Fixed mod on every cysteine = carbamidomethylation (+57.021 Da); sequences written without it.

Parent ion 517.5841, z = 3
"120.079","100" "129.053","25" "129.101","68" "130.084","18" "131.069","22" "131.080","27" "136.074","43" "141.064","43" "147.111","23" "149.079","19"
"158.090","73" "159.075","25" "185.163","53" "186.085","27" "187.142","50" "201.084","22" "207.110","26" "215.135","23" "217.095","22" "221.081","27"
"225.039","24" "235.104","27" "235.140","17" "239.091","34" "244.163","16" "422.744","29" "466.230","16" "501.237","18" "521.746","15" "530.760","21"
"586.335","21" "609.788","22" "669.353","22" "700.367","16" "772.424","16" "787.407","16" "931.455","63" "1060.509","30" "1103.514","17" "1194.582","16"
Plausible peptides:
#1 NAFSAEGSSNWRPK | almost certain, 99%
Molecular formula: C67H99N21O22
Monoisotopic mass: 1549.7274 Da
Error: +2.0 ppm
Share of listed intensity explained: 45%
Bond coverage: 8 of 13
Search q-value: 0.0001
Order not fixed by the main ion series: N1-A2, S4-A5, G7-S8, S9-N10, W11-R12
Marked peaks:
y1 147.11
y2 244.16
y4 586.34
y6 787.41
y8 931.46
y8++ 466.23
y9 1060.51
y9++ 530.76
y11++ 609.79
b2 186.09
y1-H2O 129.10
y1-NH3 130.08
y9-H2O++ 521.75
a2 158.09
imm(F) 120.08

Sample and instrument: The sample was obtained from Arabidopsis thaliana. Enzymatic digestion was performed using trypsin. Which instrument and fragmentation? Orbitrap Exploris 480 and HCD.